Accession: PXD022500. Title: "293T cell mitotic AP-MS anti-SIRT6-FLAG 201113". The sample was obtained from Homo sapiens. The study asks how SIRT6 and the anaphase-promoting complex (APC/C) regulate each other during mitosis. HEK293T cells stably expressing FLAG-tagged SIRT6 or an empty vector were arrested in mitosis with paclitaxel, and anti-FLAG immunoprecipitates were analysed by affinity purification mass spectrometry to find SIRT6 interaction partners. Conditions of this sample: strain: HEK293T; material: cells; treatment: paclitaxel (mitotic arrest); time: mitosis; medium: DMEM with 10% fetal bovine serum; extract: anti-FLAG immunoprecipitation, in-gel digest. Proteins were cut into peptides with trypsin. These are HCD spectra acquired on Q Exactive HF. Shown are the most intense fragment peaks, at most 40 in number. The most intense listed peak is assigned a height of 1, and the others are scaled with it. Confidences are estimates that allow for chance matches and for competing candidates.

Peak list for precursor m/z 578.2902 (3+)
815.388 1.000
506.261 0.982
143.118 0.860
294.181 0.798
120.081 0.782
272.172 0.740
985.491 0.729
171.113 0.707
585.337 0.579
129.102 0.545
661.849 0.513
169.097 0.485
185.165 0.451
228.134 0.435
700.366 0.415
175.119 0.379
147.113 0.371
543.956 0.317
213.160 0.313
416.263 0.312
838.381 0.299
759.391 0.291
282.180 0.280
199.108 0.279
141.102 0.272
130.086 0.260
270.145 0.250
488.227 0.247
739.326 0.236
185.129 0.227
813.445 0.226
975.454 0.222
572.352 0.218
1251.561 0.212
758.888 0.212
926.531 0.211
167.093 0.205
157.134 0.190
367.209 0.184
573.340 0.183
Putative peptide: TPALVFEHVNN(+0.98)TDFK (toss-up) / TPALVFEHVN(+0.98)NTDFK (toss-up)
Too few site-determining ions to place the modification firmly.
Assigned peaks, taking the likeliest candidate:
815.388 1.000 "none"
506.261 0.982 "none"
143.118 0.860 "none"
294.181 0.798 "y2"
120.081 0.782 "imm. F"
272.172 0.740 "none"
985.491 0.729 "none"
171.113 0.707 "a2"
585.337 0.579 "none"
129.102 0.545 "y1-H2O"
661.849 0.513 "none"
169.097 0.485 "none"
185.165 0.451 "none"
228.134 0.435 "none"
700.366 0.415 "none"
175.119 0.379 "none"
147.113 0.371 "y1"
543.956 0.317 "none"
213.160 0.313 "none"
416.263 0.312 "none"
838.381 0.299 "none"
759.391 0.291 "none"
282.180 0.280 "internal PAL"
199.108 0.279 "b2"
141.102 0.272 "none"
130.086 0.260 "y1-NH3"
270.145 0.250 "b3"
488.227 0.247 "y8++"
739.326 0.236 "y6"
185.129 0.227 "none"
813.445 0.226 "none"
975.454 0.222 "y8"
572.352 0.218 "none"
1251.561 0.212 "y10"
758.888 0.212 "none"
926.531 0.211 "none"
167.093 0.205 "none"
157.134 0.190 "none"
367.209 0.184 "none"
573.340 0.183 "none"